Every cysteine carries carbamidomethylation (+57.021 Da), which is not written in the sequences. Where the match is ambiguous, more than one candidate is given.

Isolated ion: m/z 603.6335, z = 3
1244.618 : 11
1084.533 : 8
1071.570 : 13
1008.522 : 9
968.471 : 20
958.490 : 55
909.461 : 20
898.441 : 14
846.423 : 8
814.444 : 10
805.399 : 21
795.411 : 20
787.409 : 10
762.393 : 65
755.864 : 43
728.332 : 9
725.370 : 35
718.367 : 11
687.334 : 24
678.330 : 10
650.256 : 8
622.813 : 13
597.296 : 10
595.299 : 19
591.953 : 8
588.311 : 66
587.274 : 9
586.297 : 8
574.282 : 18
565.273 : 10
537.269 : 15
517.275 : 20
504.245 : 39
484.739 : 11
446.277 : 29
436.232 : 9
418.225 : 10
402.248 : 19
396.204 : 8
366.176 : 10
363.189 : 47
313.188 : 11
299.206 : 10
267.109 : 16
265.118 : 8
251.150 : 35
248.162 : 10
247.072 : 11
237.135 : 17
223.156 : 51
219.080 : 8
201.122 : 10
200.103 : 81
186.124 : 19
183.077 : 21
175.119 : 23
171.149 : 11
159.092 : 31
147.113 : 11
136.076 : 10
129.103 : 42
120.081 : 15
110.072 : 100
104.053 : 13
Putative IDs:
1) AQVHEYLGWHADNIR (99%)
Molecular formula: C81H117N25O23
Theoretical neutral mass: 1807.8754 Da
Mass error: +1.8 ppm
Backbone bonds with an ion: 12 of 14
From protein: Glutathione S-transferase theta-2 (Gstt2, Q61133)
Neutral mass: 1807.879 Da
Order not fixed by the main ion series: A1-Q2, N13-I14
Assigned peaks:
imm(H): 110.072
imm(Y): 136.076
imm(W): 159.092
y1: 175.119
b2-NH3: 183.077
b2: 200.103
internal VH: 237.135
internal HE: 267.109
y6^2+: 363.189
internal VHE: 366.176
y3: 402.248
b4-H2O: 418.225
b4: 436.232
y8^2+: 484.739
y12^3+: 504.245
y4: 517.275
y13^3+: 537.269
b5: 565.273
y5: 588.311
y10^2+: 622.813
y11-H2O^2+: 678.330
y11^2+: 687.334
y6: 725.370
b6: 728.332
y12^2+: 755.864
y13^2+: 805.399
b8: 898.441
y8: 968.471
y10: 1244.618

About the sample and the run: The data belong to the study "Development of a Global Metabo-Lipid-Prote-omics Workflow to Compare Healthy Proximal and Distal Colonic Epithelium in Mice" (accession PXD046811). This one is from Mus musculus. Sample conditions: genotype: wild type; health: healthy. Enzyme: trypsin. Data were collected with HCD fragmentation on Q Exactive HF-X.